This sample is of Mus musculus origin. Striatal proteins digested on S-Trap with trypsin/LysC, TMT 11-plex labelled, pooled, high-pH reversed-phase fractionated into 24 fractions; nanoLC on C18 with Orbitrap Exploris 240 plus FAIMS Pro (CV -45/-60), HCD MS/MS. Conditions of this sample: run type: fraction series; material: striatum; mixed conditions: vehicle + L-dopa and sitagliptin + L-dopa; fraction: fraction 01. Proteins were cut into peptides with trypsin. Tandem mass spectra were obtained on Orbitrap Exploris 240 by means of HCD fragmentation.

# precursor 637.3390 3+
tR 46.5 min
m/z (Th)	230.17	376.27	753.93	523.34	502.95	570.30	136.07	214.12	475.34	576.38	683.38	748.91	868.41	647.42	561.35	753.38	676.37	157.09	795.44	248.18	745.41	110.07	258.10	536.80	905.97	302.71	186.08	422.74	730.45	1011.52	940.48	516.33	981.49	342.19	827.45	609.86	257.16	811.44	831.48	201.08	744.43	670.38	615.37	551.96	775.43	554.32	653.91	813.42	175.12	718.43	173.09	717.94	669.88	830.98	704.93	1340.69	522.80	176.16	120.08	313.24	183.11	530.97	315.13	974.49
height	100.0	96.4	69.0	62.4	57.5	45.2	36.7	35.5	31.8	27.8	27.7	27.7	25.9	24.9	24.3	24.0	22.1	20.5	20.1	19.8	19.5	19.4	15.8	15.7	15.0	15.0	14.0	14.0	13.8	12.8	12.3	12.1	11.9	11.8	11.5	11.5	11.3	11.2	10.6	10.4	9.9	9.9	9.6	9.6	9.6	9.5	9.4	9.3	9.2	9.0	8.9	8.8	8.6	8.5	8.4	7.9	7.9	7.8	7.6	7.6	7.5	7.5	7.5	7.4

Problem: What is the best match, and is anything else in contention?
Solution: VGGAEGTK[TMT6plex]LDDDFK[TMT6plex]
Confidence: secure
Next best: n/a

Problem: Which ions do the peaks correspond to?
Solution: cleaved tag = 230.17, y1 = 376.27, y2 = 523.34, b3 = 214.12, y9²⁺ = 748.91, y5 = 868.41, y4 = 753.38, b2 = 157.09, int(GAE) = 258.10, y13²⁺ = 905.97, int(GGA) = 186.08, int(GTK[TMT6plex]) = 516.33, y6 = 981.49, y7²⁺ isotope = 670.38, y10²⁺ = 813.42, y7²⁺ = 669.88, F immonium = 120.08, int(GGAE) = 315.13

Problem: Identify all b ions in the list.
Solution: b2 and b3.